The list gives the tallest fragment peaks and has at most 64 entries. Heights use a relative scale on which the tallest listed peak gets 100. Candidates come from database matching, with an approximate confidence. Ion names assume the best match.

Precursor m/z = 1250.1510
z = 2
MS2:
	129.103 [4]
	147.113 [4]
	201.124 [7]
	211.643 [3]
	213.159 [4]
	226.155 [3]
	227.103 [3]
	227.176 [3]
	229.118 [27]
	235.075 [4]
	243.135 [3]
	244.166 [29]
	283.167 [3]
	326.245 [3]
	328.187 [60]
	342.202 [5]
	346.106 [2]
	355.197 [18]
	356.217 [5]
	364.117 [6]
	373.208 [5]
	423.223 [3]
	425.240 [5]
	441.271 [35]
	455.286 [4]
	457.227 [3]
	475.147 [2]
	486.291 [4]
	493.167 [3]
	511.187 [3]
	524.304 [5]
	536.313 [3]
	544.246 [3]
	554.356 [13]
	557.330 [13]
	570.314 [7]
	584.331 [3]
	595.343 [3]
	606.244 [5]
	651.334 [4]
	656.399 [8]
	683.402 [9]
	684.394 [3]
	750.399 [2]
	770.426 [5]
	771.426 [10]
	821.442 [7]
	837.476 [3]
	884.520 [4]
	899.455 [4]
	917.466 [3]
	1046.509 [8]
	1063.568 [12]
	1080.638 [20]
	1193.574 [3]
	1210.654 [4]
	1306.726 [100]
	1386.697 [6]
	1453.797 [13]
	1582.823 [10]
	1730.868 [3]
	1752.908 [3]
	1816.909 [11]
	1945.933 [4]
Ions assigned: 147.113 y1 | 244.166 y2 | 373.208 y3 | 486.291 y4 | 557.330 y5 | 656.399 y6 | 771.426 y7 | 884.520 y8 | 1080.638 y10 | 1306.726 y12 | 1453.797 y13 | 1582.823 y14 | 1816.909 y16 | 1945.933 y17 | 229.118 b2 | 328.187 b3 | 441.271 b4 | 554.356 b5 | 683.402 b6 | 770.426 b7 | 917.466 b8 | 1046.509 b9 | 1193.574 b10 | 129.103 y1-H2O | 226.155 y2-H2O | 355.197 y3-H2O | 1752.908 y16-CH4SO | 899.455 b8-H2O | 201.124 a2 | 213.159 int LV | 227.103 int PE | 227.176 int IL | 235.075 int SM[Oxidation] | 243.135 int LE | 326.245 int LVI | 346.106 int ESM[Oxidation]-H2O | 356.217 int ILE | 364.117 int ESM[Oxidation] | 423.223 int PEPV | 425.240 int PVID | 455.286 int VILE | 511.187 int SM[Oxidation]EF | 536.313 int PEPVI | 595.343 int PVIDVA | 651.334 int PEPVID
Peptide: DLVILESM[Oxidation]EFPEPVIDVAIEPK
Match confidence: 99%
Calculated monoisotopic mass: 2498.2866 Da
Backbone bonds with an ion: 18 of 21
Protein: Elongation factor G (fusA, P80868)
Protein's organism: Bacillus subtilis

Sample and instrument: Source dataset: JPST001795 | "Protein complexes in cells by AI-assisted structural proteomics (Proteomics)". The sample derives from Bacillus subtilis subsp. subtilis str. 168. Recorded for this sample: strain: 168. Peptides were produced with trypsin as the protease. Analysis was carried out on Q Exactive.